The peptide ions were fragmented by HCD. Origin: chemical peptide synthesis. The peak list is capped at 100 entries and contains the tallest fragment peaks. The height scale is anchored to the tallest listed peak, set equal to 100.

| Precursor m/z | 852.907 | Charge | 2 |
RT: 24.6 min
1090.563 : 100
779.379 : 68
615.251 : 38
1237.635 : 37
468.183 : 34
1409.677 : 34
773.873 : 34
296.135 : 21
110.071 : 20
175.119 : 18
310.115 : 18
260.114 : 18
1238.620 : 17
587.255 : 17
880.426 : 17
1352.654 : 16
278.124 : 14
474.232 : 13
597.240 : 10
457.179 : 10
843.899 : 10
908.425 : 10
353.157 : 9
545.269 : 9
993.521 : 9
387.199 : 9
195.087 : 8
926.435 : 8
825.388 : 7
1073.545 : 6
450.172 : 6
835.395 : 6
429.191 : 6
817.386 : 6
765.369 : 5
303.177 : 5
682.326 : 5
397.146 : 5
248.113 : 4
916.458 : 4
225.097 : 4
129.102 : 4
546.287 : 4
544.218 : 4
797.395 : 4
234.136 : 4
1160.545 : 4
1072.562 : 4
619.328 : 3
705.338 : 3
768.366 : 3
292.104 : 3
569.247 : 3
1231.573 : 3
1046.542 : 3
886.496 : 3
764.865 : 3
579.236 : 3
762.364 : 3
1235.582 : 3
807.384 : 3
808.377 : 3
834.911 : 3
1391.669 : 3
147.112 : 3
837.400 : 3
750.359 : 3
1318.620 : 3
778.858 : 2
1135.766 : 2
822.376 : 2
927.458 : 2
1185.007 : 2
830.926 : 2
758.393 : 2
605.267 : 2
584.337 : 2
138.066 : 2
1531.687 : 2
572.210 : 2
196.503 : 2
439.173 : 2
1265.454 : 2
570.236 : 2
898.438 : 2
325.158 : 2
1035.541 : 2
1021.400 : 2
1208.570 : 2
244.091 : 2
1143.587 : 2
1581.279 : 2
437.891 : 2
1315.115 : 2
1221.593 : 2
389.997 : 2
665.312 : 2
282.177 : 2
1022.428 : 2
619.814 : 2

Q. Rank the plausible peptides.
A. ASHGDFPLTPHASPDR
Match confidence: very high

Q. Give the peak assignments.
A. 175.119 -> y1, 387.199 -> y3, 474.232 -> y4, 545.269 -> y5, 682.326 -> y6, 779.379 -> y7, 880.426 -> y8, 993.521 -> y9, 1090.563 -> y10, 1237.635 -> y11, 619.328 -> y11++, 1352.654 -> y12, 1409.677 -> y13, 705.338 -> y13++, 773.873 -> y14++, 817.386 -> y15++, 296.135 -> b3, 353.157 -> b4, 468.183 -> b5, 615.251 -> b6, 825.388 -> b8, 926.435 -> b9, 1160.545 -> b11, 1231.573 -> b12, 1318.620 -> b13, 1072.562 -> y10-H2O, 1073.545 -> y10-NH3, 1391.669 -> y13-H2O, 764.865 -> y14-H2O++, 765.369 -> y14-NH3++, 808.377 -> y15-H2O++, 278.124 -> b3-H2O, 450.172 -> b5-H2O, 597.240 -> b6-H2O, 807.384 -> b8-H2O, 908.425 -> b9-H2O, 587.255 -> a6, 797.395 -> a8, 898.438 -> a9, 843.899 -> prec-H2O++, 195.087 -> internal HG, 225.097 -> internal SH, 310.115 -> internal HGD, 397.146 -> internal SHGD, 457.179 -> internal HGDF, 605.267 -> internal PHASPD, 110.071 -> imm. H